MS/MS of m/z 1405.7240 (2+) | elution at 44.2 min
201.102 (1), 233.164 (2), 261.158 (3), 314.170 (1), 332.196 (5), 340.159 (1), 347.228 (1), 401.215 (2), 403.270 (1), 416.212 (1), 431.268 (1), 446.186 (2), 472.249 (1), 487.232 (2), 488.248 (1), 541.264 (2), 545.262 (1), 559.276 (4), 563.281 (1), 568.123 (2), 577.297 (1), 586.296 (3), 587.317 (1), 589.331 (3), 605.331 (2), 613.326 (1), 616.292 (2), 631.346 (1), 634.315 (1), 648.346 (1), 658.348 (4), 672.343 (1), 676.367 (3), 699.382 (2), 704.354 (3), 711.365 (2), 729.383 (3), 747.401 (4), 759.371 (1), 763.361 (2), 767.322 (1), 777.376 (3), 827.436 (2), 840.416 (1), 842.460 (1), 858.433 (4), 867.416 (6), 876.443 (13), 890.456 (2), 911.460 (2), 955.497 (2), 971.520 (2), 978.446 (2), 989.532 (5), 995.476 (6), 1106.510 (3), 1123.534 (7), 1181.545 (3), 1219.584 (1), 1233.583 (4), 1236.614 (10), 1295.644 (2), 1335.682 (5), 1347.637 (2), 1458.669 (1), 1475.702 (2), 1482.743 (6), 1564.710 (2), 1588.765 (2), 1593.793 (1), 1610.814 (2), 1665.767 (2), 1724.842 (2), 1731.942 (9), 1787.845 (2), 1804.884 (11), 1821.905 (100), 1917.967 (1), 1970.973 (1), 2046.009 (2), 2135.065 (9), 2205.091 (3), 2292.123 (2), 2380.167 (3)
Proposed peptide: LFAVSSAAEIPNQFVLQQYDNQLSK - confident, 99%
Mods: none
Error: +1.7 ppm
Explained intensity: 76%
Backbone bonds with an ion: 19 of 24
Neutral mass: 2809.433 Da
Explained peaks: 233.164 [a2], 261.158 [b2], 314.170 [internal-AEI], 332.196 [b3], 340.159 [internal-PNQ], 347.228 [y3], 403.270 [a4], 431.268 [b4], 487.232 [internal-PNQF], 586.296 [internal-PNQFV], 587.317 [b6-18], 589.331 [y5], 605.331 [b6], 658.348 [b7-18], 676.367 [b7], 699.382 [internal-PNQFVL], 704.354 [y6], 729.383 [b8-18], 747.401 [b8], 858.433 [b9-18], 867.416 [y7], 876.443 [b9], 911.460 [y15^2], 971.520 [b10-18], 978.446 [y8-17], 989.532 [b10], 995.476 [y8], 1106.510 [y9-17], 1123.534 [y9], 1219.584 [y10-17], 1236.614 [y10], 1335.682 [y11], 1482.743 [y12], 1593.793 [y13-17], 1610.814 [y13], 1724.842 [y14], 1804.884 [y15-17], 1821.905 [y15], 1917.967 [y16-17], 2046.009 [y17-18], 2135.065 [y18], 2205.091 [b20-17], 2380.167 [y21]

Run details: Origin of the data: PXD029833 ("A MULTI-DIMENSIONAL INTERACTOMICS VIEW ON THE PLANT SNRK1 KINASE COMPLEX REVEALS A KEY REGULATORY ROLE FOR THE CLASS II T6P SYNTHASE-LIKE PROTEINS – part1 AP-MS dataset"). Sample origin: Arabidopsis thaliana. Cleaved with trypsin.